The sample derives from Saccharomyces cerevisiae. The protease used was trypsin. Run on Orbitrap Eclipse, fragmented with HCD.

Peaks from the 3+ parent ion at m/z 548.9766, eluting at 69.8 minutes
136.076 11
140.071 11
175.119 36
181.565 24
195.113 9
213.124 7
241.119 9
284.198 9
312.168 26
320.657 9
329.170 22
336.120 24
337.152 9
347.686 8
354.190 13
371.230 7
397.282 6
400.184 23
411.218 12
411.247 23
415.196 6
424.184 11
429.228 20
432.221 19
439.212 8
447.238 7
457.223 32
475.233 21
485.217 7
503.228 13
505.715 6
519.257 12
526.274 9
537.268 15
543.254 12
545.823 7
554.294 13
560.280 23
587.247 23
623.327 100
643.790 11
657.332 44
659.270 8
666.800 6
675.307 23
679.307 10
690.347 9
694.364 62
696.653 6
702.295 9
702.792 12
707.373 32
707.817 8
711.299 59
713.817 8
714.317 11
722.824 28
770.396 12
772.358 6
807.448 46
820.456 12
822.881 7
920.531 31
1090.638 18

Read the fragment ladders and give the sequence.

The neutral mass of the precursor (m/z 548.9766, 3+) is 1643.908 Da.

Here is the y series, read from the C-terminus and starting from water plus a proton (19.018):
y1 175.119: +156.101 = R
y3 411.247: +236.128 = possibly H + V (order not shown)
y4 526.274: +115.027 = D
y5 623.327: +97.053 = P
y6 694.364: +71.037 = A
y7 807.448: +113.084 = L/I
y8 920.531: +113.083 = L/I
y? 1090.638: +170.107 = possibly A + V, or G + L/I (order not shown)
Delta mass, final y ion to intact peptide (MH+): 554.28 = unidentified residues

b series (read from the N-terminus; start 1.007, a proton):
b1 140.071: +139.064 = P with the terminal +42.01
b2 241.119: +101.048 = T

Joining the ladders at b 241.119 and y 1090.638: 314.17 = possibly K + W (order not shown)

What the steps support is (+42.01)-PT[314.17 Da][170.107 Da]LLAPD[236.128 Da]R; they leave the rest open. I and L are not distinguished.

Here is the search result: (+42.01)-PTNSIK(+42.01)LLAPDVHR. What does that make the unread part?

NSI weighs 314.159, for the gap of 314.17.
K(+42.01) weighs 170.106, for the gap of 170.107.
VH weighs 236.127, for the gap of 236.128.
The whole peptide comes to 1643.900 Da, against 1643.908 measured.

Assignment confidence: very strong
Annotation: 623.33 -> y5, 694.36 -> y6, 807.45 -> y7, 175.12 -> y1, 707.37 -> b6-H2O, 920.53 -> y8, 312.17 -> y5++, 411.25 -> y3, 1090.64 -> y9, 537.27 -> b5-H2O, 354.19 -> b6-H2O++, 820.46 -> b7-H2O, 140.07 -> b1, 424.18 -> b4-H2O, 337.15 -> b3-H2O, 284.20 -> internal IK(+42.01), 241.12 -> b2, 526.27 -> y4, 347.69 -> y6++, 213.12 -> a2, 545.82 -> y9++, 371.23 -> internal SIK(+42.01), 397.28 -> internal IK(+42.01)L